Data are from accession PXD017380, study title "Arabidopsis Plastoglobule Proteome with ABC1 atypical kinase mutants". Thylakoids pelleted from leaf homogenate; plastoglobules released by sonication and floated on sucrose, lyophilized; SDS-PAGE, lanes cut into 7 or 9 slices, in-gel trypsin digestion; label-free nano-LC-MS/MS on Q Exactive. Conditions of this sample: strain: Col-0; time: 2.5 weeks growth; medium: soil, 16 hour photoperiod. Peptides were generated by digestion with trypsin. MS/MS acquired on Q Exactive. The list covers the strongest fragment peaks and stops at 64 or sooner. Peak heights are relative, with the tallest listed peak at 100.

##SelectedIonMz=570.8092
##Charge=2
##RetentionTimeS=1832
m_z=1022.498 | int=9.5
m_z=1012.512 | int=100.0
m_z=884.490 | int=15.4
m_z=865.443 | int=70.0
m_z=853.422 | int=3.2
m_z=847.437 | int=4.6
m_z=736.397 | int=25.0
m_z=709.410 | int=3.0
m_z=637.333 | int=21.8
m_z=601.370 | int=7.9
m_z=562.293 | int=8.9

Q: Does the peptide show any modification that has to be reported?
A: Negative.

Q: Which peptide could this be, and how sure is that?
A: KFEVEGYLR (near certain, 99%)

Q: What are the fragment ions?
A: 562.293 = precursor-NH3(2+) | 637.333 = y5 | 736.397 = y6 | 847.437 = y7-H2O | 865.443 = y7 | 1012.512 = y8